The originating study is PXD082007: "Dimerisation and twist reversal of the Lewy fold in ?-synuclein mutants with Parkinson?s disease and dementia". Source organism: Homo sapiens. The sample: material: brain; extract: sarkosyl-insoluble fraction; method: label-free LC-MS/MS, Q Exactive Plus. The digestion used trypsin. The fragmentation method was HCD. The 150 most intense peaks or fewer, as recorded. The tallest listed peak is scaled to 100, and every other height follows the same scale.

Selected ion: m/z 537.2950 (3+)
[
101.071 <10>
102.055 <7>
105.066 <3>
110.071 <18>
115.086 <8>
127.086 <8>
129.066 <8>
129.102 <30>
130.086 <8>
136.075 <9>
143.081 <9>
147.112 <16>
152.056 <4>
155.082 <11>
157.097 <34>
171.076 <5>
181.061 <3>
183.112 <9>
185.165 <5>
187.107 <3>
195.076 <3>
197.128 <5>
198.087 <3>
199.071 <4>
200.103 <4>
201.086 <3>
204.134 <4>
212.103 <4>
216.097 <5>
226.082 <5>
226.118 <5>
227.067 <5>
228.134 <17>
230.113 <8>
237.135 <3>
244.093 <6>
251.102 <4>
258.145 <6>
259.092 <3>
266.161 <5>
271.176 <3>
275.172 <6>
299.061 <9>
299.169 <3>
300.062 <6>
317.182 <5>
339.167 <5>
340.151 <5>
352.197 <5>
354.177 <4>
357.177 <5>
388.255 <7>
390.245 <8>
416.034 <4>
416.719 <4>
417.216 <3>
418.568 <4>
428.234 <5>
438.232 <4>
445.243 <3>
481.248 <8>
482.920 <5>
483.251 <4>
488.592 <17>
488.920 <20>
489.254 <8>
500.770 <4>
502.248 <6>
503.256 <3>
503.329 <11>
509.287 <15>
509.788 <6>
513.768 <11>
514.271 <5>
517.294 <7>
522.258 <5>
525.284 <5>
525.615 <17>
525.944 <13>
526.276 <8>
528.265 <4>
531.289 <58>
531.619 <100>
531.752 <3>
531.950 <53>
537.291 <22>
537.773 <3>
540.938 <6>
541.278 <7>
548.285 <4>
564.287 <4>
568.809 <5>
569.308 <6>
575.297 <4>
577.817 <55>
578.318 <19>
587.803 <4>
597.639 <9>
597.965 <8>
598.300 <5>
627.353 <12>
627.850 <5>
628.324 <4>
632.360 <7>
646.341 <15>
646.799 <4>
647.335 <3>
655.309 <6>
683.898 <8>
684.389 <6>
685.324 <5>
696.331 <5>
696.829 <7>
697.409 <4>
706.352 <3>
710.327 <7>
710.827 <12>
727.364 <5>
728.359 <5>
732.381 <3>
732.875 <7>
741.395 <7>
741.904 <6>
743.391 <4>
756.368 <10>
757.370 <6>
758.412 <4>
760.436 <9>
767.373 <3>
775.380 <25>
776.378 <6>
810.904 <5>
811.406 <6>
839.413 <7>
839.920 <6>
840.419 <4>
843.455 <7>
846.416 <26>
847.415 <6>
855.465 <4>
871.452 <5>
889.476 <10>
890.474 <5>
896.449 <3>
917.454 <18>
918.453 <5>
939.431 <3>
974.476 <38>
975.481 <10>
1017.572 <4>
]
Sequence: QDLVHKEQELSRK
Conf.: high
Error: +3.0 ppm; Explained intensity: 45%; Protein match: F-box only protein 41 (FBXO41, Q8TF61); Organism: Homo sapiens
Labelled peaks: 147.112 = y1+, 390.245 = y3+, 503.329 = y4+, 632.360 = y5+, 760.436 = y6+, 889.476 = y7+, 445.243 = y7++, 1017.572 = y8+, 509.287 = y8++, 577.817 = y9++, 627.353 = y10++, 418.568 = y10+++, 683.898 = y11++, 741.395 = y12++, 244.093 = b2+, 357.177 = b3+, 732.381 = b12++, 129.102 = y1-H2O+, 130.086 = y1-NH3+, 743.391 = y6-NH3+, 871.452 = y7-H2O+, 500.770 = y8-NH3++, 568.809 = y9-H2O++, 569.308 = y9-NH3++, 226.082 = b2-H2O+, 227.067 = b2-NH3+, 339.167 = b3-H2O+, 340.151 = b3-NH3+, 438.232 = b4-H2O+, 575.297 = b5-H2O+, 352.197 = b6-H2O++, 416.719 = b7-H2O++, 481.248 = b8-NH3++, 101.071 = a1+, 216.097 = a2+, 531.289 = precursor-H2O+++, 531.619 = precursor-NH3+++, 537.291 = precursor+++, 237.135 = internal-VH, 258.145 = internal-KE, 266.161 = internal-HK, 102.055 = imm. E, 110.071 = imm. H, 509.788 = y8++ 13C, 531.950 = precursor-NH3+++ 13C, 578.318 = y9++ 13C, 627.850 = y10++ 13C, 890.474 = y7+ 13C